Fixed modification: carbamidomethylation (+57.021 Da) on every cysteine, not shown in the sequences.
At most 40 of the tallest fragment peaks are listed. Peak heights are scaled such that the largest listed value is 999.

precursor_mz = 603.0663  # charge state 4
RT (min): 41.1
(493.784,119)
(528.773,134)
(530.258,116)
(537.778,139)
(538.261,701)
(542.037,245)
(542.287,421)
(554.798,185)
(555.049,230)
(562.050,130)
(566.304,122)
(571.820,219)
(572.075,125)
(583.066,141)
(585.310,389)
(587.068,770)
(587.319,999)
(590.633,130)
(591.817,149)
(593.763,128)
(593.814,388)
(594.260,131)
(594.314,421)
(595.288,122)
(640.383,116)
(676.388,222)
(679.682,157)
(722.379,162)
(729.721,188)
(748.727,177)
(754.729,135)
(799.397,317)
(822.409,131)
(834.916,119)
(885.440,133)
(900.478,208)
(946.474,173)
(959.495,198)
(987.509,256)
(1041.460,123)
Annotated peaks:
b(10) 2+	528.773
y(20) 4+	542.037
y(20) 4+ isotope	542.287
y(21) 4+	566.304
p-CH4SO 4+	587.068
p-CH4SO 4+ isotope	587.319
y(16) 3+	590.633
b(6)	640.383
y(19) 3+	679.682
y(20) 3+	722.379
b(20) 3+	729.721
b(21) 3+	748.727
y(21) 3+	754.729
y(14) 2+	799.397
y(15) 2+	834.916
y(16) 2+	885.440
Putative peptide: FPKPAVTADEAKKSVNKEM[Oxidation]VGF
Confidence: high
Other candidates: n/a
Error: -2.0 ppm | Matched intensity: 46% | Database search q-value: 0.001 | Protein match: Uncharacterized protein (CHLRE_12g537450v5, A0A2K3D591) | Protein positions: 34-55 | Species: Chlamydomonas reinhardtii | Order not fixed by the main ion series: P4-V6, D9-E10, A11-V20

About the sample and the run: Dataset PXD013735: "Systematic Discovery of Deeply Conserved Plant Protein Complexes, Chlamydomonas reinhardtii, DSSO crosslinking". Sample: Chlamydomonas reinhardtii. Sample details: run type: fraction series; strain: UTEX 90; material: whole-cell native extract; treatment: DSSO crosslinking (0.5 mM, 1 hour); extract: size exclusion chromatography fraction of native extract; fraction: SEC fraction 6. The digestion used chymotrypsin. Mass spectrometer: Orbitrap Fusion Lumos. Fragmentation method: CID.